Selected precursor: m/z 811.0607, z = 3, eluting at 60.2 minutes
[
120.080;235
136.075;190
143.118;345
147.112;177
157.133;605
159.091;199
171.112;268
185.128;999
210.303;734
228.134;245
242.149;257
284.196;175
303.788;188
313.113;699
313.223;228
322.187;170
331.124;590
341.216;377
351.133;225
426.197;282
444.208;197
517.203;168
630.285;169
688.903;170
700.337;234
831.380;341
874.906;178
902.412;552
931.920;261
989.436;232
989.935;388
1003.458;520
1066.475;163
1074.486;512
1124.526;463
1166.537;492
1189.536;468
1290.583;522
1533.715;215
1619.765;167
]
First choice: IAVGIDNESGK[Carbamidomethyl]TWTAMNTYFR (70%)
Fragment annotation: y(2)+ 322.19, y(5)+ 700.34, y(6)+ 831.38, y(7)+ 902.41, y(8)+ 1003.46, y(9)+ 1189.54, y(10)+ 1290.58, y(13)+ 1619.77, y(14)++ 874.91, y(15)++ 931.92, y(16)++ 989.44, y(18)++ 1074.49, b(2)+ 185.13, b(3)+ 284.20, b(4)+ 341.22, a(2)+ 157.13, a(4)+ 313.22, AV-CO internal 143.12, AV internal 171.11, AVG internal 228.13, NES-H2O internal 313.11, NES internal 331.12, immonium F 120.08, immonium Y 136.08, immonium W 159.09, y(16)++ 13C 989.94

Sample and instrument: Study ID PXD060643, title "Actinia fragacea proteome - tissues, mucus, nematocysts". Sample from Actinia fragacea. Proteome survey of the sea anemone Actinia fragacea, comparing the venomous nematocyst extract with four tissues (acrorhagi, tentacles, mesenteric filaments, column) and mucus secretion. Nematocysts were isolated from pooled tentacles of specimen batches, and tissues and mucus were dissected from three specimens, to catalogue toxins, antimicrobial peptides and other bioactive proteins. Proteolytic enzyme: trypsin. Precursors were fragmented using HCD; instrument: Q Exactive HF.